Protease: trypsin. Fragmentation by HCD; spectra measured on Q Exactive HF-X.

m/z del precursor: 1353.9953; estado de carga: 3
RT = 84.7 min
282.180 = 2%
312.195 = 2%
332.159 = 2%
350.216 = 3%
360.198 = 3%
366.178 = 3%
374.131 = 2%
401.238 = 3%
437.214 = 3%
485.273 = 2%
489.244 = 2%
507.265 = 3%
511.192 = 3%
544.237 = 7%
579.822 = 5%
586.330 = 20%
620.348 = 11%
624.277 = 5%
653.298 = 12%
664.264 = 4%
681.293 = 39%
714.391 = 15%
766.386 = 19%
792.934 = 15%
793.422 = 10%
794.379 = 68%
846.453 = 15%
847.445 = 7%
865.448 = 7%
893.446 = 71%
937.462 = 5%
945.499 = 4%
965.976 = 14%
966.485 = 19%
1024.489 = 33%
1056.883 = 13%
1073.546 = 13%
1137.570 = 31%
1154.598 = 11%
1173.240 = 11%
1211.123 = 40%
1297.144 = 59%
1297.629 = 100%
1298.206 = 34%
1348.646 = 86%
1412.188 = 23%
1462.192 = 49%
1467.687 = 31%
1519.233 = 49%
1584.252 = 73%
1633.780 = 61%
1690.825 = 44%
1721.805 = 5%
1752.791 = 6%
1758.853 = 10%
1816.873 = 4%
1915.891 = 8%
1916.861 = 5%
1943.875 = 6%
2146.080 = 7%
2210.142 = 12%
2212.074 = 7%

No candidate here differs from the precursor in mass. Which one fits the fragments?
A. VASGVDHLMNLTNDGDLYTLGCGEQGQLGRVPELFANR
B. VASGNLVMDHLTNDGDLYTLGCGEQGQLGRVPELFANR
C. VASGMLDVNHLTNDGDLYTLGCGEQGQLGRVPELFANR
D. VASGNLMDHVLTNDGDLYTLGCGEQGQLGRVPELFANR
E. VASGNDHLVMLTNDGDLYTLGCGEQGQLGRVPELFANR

Answer: E
b and y ions matched in the spectrum: 18 for A, 18 for B, 18 for C, 18 for D and 25 for E.

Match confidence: almost certain, 99%
Assignments: 360.198 [y3 +ANR] | 507.265 [y4 +F] | 620.348 [y5 +L] | 846.453 [y7 +PE] | 945.499 [y8 +V] | 579.822 [y10(2+) +GR] | 792.934 [y14(2+)] | 937.462 [y17(2+) +CGE] | 965.976 [y18(2+) +G] | 1154.598 [y21(2+) +YTL] | 1211.123 [y22(2+) +L] | 1297.144 [y24(2+) +GD] | 1462.192 [y27(2+) +TND] | 1584.252 [y29(2+) +ML] | 1633.780 [y30(2+) +V] | 1758.853 [y32(2+) +HL] | 544.237 [b6] | 681.293 [b7 +H] | 794.379 [b8 +L] | 893.446 [b9 +V] | 1024.489 [b10 +M] | 1137.570 [b11 +L] | 1467.687 [b14 +TND] | 1752.791 [b17 +GDL] | 1915.891 [b18 +Y] | 664.264 [b7-NH3] | 653.298 [a7] | 766.386 [a8] | 865.448 [a9] | 350.216 [int(HLV)] | 366.178 [int(DHL)] | 374.131 [int(SGND)] | 966.485 [y18(2+)+i]